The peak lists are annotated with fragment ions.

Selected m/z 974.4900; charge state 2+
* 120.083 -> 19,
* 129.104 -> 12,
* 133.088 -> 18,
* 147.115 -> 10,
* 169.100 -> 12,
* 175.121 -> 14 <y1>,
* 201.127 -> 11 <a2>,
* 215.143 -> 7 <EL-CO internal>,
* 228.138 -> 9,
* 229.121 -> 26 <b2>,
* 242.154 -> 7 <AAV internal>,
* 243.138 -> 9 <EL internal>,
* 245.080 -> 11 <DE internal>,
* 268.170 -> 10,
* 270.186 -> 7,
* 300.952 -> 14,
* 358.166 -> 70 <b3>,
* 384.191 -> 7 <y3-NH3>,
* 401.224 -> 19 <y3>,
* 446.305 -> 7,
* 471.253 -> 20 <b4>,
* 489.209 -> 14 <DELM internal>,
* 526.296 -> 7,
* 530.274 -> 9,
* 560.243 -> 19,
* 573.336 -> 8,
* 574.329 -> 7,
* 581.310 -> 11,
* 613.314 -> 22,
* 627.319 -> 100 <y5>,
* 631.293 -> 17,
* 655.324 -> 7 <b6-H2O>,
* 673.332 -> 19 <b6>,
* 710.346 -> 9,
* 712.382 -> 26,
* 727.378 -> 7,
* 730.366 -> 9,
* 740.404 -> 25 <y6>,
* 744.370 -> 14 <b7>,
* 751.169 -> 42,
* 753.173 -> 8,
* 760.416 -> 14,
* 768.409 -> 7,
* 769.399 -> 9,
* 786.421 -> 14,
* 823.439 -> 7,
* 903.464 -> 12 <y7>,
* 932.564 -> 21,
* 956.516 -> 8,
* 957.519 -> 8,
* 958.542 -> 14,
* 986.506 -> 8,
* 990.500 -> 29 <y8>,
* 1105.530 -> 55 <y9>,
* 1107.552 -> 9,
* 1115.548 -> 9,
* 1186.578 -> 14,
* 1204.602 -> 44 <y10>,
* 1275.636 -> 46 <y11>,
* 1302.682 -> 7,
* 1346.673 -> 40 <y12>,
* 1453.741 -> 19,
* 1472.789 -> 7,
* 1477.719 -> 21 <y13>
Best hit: IDELMAAVDSYIPT[Formyl]PER
Match probability: 90%
Close rivals: none
PTMs: formylation on T14
Chemical formula: C85H134N20O30S
Monoisotopic mass: 1946.9295 Da
Mass error: +18.4 ppm
Bonds covered: 13 of 16
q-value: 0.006
Protein match: Elongation factor Tu (tuf, A0A1D2KGU1)
Position in protein: 189-205
Order not fixed by the main ion series: I1-D2, P13-T14, P15-E16

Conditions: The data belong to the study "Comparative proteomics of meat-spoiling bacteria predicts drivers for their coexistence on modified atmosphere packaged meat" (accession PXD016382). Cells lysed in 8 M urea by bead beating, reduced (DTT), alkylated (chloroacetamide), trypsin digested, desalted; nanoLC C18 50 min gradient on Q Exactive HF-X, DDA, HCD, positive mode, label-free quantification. Conditions of this sample: material: bacterial cells; medium: meat simulation medium; time: exponential growth phase. Digested with trypsin. These are HCD spectra acquired on Q Exactive HF-X.